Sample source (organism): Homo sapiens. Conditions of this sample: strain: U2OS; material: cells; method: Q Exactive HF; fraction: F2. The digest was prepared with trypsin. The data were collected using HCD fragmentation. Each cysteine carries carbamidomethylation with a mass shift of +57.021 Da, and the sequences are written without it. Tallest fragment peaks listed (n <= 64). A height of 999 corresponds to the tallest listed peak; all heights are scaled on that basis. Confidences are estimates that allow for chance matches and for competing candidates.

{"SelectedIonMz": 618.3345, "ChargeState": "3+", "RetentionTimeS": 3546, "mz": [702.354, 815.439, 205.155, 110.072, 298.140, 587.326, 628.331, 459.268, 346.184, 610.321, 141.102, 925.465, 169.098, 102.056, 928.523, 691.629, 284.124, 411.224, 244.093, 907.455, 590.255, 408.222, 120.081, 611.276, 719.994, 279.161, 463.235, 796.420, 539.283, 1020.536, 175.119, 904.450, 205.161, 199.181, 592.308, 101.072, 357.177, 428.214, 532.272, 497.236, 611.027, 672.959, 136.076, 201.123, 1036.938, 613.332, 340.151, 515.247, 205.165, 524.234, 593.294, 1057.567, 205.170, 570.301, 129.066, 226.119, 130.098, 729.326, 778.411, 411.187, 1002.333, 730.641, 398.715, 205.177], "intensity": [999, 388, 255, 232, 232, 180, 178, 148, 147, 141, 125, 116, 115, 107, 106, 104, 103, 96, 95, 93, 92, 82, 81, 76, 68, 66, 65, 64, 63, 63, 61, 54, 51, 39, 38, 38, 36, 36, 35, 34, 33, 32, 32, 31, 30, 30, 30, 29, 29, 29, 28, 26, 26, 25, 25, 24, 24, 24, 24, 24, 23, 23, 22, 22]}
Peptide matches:
1. QDLASLPAELIN[+0.9840]QIGNR	confident, 98%
PTMs: deamidation on N12
Intensity explained: 68%
From protein: Nucleus accumbens-associated protein 1 (NACC1, Q96RE7)
Precursor neutral mass: 1851.982 Da
Residues the ladder does not order: Q1-D2, P7-A8, G15-N16
Interpreted peaks:
a1 101.072
E immonium 102.056
int PA-CO 141.102
int PA 169.098
y1 175.119
int SL 201.123
b2 244.093
int PAE 298.140
b3-NH3 340.151
y3 346.184
b3 357.177
y7++ 408.222
b4-NH3 411.187
int LPAE 411.224
b4 428.214
y4 459.268
b5-H2O 497.236
b5 515.247
y5-NH3 570.301
y5 587.326
b6-H2O 610.321
y11++ 613.332
b6 628.331
y6 702.354
b8-H2O 778.411
b8 796.420
y7 815.439
b9-H2O 907.455
b9 925.465
y8 928.523
b10-H2O 1020.536
y9 1057.567